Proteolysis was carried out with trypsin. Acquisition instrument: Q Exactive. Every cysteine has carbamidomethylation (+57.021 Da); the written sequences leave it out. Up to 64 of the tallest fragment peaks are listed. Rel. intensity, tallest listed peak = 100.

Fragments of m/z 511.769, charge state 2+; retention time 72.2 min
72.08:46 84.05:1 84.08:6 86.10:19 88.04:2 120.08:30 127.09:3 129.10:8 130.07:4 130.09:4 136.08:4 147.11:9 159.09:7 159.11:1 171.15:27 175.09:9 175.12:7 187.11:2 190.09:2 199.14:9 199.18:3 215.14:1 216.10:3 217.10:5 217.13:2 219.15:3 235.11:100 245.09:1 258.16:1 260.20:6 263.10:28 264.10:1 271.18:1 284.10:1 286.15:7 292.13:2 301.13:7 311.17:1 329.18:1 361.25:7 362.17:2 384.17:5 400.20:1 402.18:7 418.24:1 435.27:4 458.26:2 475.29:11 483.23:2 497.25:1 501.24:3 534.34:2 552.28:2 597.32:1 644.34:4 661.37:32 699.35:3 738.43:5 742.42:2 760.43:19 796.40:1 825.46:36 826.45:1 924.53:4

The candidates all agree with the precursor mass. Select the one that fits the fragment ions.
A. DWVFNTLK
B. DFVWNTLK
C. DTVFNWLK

Answer: B, DFVWNTLK.

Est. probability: 99%
Fragment annotation:
* 72.08 = immonium V
* 84.08 = immonium K-NH3
* 86.10 = immonium L/I
* 88.04 = a1
* 120.08 = immonium F
* 129.10 = y1-H2O
* 130.09 = y1-NH3
* 147.11 = y1
* 159.09 = immonium W
* 215.14 = internal-TL
* 216.10 = internal-NT
* 235.11 = a2
* 245.09 = b2-H2O
* 258.16 = internal-VW-CO
* 260.20 = y2
* 263.10 = b2
* 286.15 = internal-VW
* 301.13 = internal-WN
* 311.17 = internal-NTL-H2O
* 329.18 = internal-NTL
* 361.25 = y3
* 362.17 = b3
* 384.17 = internal-WNT-H2O
* 400.20 = internal-VWN
* 402.18 = internal-WNT
* 458.26 = y4-NH3
* 475.29 = y4
* 501.24 = internal-VWNT
* 644.34 = y5-NH3
* 661.37 = y5
* 742.42 = y6-H2O
* 760.43 = y6
Probably mixed in: VVSGFVFLR, 2+, precursor 512.30. Ions: y1 175.12, b2 199.14, y3 435.27, y4 534.34, y6 738.43, y7 825.46, y8 924.53